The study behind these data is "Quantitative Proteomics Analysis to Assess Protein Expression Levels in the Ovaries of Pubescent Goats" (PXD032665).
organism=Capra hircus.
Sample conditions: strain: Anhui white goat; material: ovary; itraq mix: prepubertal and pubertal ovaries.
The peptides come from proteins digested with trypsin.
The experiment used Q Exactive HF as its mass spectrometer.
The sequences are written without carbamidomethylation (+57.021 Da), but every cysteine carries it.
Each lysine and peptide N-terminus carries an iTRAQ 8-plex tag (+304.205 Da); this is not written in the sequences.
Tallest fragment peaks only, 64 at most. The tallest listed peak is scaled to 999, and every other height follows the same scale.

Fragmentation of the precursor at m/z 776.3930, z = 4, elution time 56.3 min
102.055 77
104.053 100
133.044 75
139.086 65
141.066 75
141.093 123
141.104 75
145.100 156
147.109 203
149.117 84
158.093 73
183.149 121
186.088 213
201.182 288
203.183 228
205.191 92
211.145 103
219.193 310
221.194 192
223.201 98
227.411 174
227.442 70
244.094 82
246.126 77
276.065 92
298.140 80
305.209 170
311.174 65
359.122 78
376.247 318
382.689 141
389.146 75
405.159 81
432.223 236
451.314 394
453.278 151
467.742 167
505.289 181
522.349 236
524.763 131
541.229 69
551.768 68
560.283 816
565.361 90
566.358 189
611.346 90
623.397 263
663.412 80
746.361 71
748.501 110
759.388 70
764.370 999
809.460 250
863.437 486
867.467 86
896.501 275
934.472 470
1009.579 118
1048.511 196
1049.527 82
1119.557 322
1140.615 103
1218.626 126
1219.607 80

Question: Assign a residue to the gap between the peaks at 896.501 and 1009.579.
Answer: Here the gap is 113.078, a match for leucine or isoleucine (L/I) with its residue mass of 113.084.

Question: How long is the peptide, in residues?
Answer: Peptide length = 25 residues.

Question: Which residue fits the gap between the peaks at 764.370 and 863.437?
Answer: A difference of 99.067 is observed; it matches valine (V), residue mass 99.068.

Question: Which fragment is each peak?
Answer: y1 = 451.314 | y2 = 522.349 | y3 = 623.397 | y5 = 809.460 | y6 = 896.501 | y7 = 1009.579 | y8 = 1140.615 | b1 = 376.247 | b2 = 505.289 | b5 = 764.370 | b6 = 863.437 | b7 = 934.472 | b8 = 1048.511 | b9 = 1119.557 | b10 = 1218.626 | b5-H2O = 746.361 | internal-AN-CO = 158.093 | internal-AN = 186.088 | internal-DC = 276.065 | internal-DCI = 389.146 | internal-CIM = 405.159 | imm. E = 102.055 | imm. M = 104.053 | intact tag = 305.209

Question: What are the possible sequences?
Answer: AEGSDVANAVLDGADCIMLSGETAK, very strong, 99%

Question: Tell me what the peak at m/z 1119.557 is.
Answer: It is b9 at m/z 1119.557: the first 9 residues (AEGSDVANA), charge 1+.

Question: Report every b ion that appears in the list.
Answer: b1, b2, b5, b6, b7, b8, b9 and b10.